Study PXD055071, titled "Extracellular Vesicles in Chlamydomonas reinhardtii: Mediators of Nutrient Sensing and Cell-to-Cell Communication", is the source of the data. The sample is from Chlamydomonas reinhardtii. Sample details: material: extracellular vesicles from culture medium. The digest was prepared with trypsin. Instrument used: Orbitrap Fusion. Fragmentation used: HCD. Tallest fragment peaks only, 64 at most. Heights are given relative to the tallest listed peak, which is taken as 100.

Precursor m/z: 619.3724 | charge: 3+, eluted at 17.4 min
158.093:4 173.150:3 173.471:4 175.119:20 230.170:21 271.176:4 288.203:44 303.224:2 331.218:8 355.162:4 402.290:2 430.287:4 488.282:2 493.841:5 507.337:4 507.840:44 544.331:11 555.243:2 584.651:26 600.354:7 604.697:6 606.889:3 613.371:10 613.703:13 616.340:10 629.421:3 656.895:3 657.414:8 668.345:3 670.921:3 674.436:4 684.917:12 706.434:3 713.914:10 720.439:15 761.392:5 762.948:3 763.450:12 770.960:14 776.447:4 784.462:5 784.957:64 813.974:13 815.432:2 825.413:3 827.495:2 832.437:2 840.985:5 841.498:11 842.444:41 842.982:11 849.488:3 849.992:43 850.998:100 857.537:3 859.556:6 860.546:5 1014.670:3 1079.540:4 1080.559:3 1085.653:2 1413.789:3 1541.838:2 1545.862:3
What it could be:
#1 (+229.16)-TVNIK(+229.16)PEQAELR, probability 99%
Formula: C76[13C]8H144N20[15N]2O24 | Calculated monoisotopic mass: 1855.0933 Da | Share of listed intensity explained: 57% | Backbone bonds with an ion: 10 of 11 | Order not fixed by the main ion series: P6-E7
Annotated peaks: y1-17 = 158.093, y1 = 175.119, cleaved tag = 230.170, y2-17 = 271.176, y2 = 288.203, a1 = 303.224, b1 = 331.218, internal PEQ = 355.162, a2 = 402.290, b2 = 430.287, y4 = 488.282, b5(2+) = 507.840, b3 = 544.331, internal PEQAE = 555.243, y8(2+) = 600.354, p-18(3+) = 613.371, p-17(3+) = 613.703, y5 = 616.340, a4 = 629.421, y9(2+) = 656.895, b4 = 657.414, b8(2+) = 684.917, y10(2+) = 713.914, b9(2+) = 720.439, y11(2+) = 763.450, b10-17(2+) = 776.447, b10(2+) = 784.957, y7-17 = 825.413, b11(2+) = 841.498, y7 = 842.444, b5 = 1014.670